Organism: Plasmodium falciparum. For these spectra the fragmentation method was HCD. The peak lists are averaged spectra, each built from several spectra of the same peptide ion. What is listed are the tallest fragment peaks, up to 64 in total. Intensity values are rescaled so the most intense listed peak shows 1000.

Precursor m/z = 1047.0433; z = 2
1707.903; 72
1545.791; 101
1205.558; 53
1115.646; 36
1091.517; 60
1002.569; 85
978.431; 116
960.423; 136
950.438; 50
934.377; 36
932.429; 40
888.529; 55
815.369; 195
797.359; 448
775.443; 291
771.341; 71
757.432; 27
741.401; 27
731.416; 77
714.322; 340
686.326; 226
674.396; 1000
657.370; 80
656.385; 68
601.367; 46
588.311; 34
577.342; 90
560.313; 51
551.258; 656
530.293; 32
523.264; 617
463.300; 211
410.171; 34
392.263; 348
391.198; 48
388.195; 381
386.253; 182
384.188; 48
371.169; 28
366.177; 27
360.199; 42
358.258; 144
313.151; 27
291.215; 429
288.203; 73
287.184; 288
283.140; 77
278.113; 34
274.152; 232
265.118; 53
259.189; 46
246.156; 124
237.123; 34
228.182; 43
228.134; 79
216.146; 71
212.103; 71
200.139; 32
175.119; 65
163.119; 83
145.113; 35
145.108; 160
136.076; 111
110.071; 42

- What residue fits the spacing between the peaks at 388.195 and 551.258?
  Taking the difference yields 163.063, in agreement with tyrosine (Y), residue mass 163.063.

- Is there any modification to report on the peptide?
  Yes; an iTRAQ 4-plex tag on the N-terminus and an iTRAQ 4-plex tag on K15.

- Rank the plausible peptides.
  1. [iTRAQ4plex]-ENYYTYLNITPNATK[iTRAQ4plex] (confidence 0.99)

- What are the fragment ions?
  y5+ (674.396) | b3+ (551.258) | a3+ (523.264) | b5-H2O+ (797.359) | y1+ (291.215) | b2+ (388.195) | y2+ (392.263) | b4+ (714.322) | y6+ (775.443) | b1+ (274.152) | a4+ (686.326) | y3+ (463.300) | b5+ (815.369) | tag ion (145.108) | b6-H2O+ (960.423) | a1+ (246.156) | b6+ (978.431) | imm. Y (136.076) | y4+ (577.342) | y8+ (1002.569) | y5-NH3+ (657.370) | int. LN (228.134) | int. PNA (283.140) | int. PN (212.103) | y5-H2O+ (656.385) | b7+ (1091.517) | y7+ (888.529) | b8+ (1205.558) | int. YT (265.118) | y4-NH3+ (560.313) | a6+ (950.438) | int. TPNA (384.188) | int. YLN (391.198) | a2+ (360.199) | y9+ (1115.646) | int. NY (278.113) | int. YT-CO (237.123) | int. LN-CO (200.139) | b2-NH3+ (371.169) | int. TPN (313.151) | y6-H2O+ (757.432)

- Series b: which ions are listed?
  b1, b2, b3, b4, b5, b6, b7 and b8.

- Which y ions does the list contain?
  y1, y2, y3, y4, y5, y6, y7, y8 and y9.

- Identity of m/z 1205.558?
  The ion observed at m/z 1205.558 is b8+. It represents the first 8 residues (ENYYTYLN), charge 1+.